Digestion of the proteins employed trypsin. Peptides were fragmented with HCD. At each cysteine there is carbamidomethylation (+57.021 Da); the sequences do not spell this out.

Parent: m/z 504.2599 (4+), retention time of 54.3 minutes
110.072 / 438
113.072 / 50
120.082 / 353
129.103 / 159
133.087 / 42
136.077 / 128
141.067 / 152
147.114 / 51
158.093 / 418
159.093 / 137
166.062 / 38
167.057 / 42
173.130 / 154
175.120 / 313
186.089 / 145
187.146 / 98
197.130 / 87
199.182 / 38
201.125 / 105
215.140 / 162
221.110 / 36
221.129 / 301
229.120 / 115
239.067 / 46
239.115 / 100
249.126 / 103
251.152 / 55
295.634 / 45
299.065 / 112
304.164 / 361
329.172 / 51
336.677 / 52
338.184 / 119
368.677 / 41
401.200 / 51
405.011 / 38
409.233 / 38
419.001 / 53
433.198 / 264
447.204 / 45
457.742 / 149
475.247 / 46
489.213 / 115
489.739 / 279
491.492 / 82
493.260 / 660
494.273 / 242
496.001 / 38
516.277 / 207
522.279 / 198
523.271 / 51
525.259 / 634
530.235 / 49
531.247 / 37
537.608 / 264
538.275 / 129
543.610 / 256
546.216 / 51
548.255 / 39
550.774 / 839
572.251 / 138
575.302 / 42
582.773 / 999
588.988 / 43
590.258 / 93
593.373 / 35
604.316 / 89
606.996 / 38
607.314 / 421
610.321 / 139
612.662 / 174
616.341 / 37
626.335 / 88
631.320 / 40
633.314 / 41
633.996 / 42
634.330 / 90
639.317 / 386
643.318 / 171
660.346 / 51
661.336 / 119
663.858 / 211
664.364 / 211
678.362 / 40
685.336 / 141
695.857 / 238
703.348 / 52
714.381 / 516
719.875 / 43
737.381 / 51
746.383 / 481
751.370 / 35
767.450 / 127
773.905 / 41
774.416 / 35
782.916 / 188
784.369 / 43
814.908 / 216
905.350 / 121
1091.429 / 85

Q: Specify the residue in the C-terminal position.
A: R, that is, arginine.

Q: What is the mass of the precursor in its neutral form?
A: The calculation (m/z − 1.00728) × 4 returns 2013.010 Da.

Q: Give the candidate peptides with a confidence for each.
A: NASIHTLLDALERM[Oxidation]EER
How sure: 99%

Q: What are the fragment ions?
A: 110.072: imm(H) | 158.093: a2 | 175.120: y1 | 186.089: b2 | 304.164: y2 | 336.677: y5-CH4SO(2+) | 338.184: internal SIH | 368.677: y5(2+) | 401.200: y6-CH4SO(2+) | 433.198: y6(2+) | 457.742: y7-CH4SO(2+) | 489.739: y7(2+) | 493.260: y8-CH4SO(2+) | 523.271: b5 | 525.259: y8(2+) | 543.610: y13(3+) | 550.774: y9-CH4SO(2+) | 582.773: y9(2+) | 607.314: y10-CH4SO(2+) | 610.321: y15(3+) | 633.996: y16(3+) | 634.330: y16(3+) isotope | 639.317: y10(2+) | 663.858: y11-CH4SO(2+) | 664.364: y11-CH4SO(2+) isotope | 695.857: y11(2+) | 714.381: y12-CH4SO(2+) | 737.381: y12-H2O(2+) | 746.383: y12(2+) | 782.916: y13-CH4SO(2+) | 814.908: y13(2+)

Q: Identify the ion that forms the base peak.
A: m/z 582.773, ion y9(2+), the last 9 residues (DALERMEER), charge 2+.

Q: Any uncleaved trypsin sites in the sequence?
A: 1, located after R13.

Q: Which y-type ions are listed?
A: y1, y2, y5, y6, y7, y8, y9, y10, y11, y12, y13, y15 and y16.